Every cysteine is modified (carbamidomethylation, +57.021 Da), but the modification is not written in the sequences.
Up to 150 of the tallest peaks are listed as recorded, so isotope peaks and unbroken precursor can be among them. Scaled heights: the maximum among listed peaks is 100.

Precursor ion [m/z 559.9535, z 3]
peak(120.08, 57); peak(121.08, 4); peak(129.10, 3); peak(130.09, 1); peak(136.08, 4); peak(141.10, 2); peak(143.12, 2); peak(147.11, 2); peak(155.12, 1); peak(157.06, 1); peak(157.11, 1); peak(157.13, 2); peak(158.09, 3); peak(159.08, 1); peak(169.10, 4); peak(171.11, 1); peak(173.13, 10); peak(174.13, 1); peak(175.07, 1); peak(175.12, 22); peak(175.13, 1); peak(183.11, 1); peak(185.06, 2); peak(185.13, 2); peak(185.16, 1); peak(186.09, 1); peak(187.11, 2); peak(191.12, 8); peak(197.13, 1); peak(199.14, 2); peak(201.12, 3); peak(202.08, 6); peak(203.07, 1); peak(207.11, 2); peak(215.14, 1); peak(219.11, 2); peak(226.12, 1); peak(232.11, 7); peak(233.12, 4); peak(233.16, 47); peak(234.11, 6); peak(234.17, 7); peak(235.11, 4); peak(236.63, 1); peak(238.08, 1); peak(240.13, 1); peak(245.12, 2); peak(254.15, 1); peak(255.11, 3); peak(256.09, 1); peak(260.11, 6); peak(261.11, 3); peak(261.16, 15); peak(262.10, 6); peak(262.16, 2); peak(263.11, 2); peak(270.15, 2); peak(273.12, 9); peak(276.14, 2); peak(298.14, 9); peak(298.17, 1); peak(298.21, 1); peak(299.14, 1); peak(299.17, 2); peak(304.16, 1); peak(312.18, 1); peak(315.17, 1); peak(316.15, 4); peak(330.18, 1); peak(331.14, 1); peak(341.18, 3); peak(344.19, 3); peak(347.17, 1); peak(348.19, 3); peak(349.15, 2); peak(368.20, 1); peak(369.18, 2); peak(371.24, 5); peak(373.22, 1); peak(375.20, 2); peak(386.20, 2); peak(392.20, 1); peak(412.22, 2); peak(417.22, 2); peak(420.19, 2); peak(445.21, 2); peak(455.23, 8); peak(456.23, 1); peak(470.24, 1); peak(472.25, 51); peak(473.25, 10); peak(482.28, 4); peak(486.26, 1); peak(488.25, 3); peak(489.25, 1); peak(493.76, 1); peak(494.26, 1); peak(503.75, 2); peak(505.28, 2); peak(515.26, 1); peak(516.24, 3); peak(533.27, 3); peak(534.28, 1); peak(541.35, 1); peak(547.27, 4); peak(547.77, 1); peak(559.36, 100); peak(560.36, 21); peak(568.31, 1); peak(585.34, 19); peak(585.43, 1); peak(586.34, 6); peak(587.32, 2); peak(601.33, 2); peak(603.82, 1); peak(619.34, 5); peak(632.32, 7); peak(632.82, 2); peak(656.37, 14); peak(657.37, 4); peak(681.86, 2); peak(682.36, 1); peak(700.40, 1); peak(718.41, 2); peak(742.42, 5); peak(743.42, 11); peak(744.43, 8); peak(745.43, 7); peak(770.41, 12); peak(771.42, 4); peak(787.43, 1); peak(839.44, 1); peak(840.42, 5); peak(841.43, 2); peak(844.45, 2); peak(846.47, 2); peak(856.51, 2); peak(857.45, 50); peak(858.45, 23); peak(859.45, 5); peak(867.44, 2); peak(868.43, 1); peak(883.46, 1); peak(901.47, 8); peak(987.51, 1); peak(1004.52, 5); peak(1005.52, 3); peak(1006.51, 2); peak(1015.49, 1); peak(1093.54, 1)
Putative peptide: DSLVGLSCQVHGLHR
Conf.: fairly confident, 90%
Modified residues: only the fixed ones | Formula: C70H116N24O22S | Monoisotopic mass: 1676.8417 Da | Explained intensity: 10% | Backbone bonds with an ion: 12 of 14 | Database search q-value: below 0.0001 | Neutral mass: 1676.839 Da | Order not shown by the fragments: D1-S2, G12-L13
Annotated peaks:
175.12 → y1
298.14 → b3-H2O
632.32 → y11 2+
619.34 → y5
316.15 → b3
547.27 → y9 2+
482.28 → y4
158.09 → y1-NH3
632.82 → y11 2+ M+1
681.86 → y12 2+
846.47 → y7
718.41 → y6
185.06 → b2-H2O
503.75 → y8 2+
175.07 → a2
203.07 → b2
312.18 → y2
547.77 → y9 2+ M+1
603.82 → y10 2+
299.14 → b3-H2O M+1
1093.54 → y9
682.36 → y12 2+ M+1
157.11 → y1-H2O
Probably mixed in: LFSNALPAER (2+), giving b2 261.16, y2 304.16, b3 348.19, y3 375.20, y4 472.25, b5 533.27, y5 585.34, y6 656.37, y7 770.41, y8 857.45, y9 1004.52

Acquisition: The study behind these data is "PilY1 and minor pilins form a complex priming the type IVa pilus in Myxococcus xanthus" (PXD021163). Organism(s): Myxococcus xanthus DK 1622. Recorded for this sample: strain: DK1622 derivative. Digestion was done with trypsin. Instrument: Q Exactive.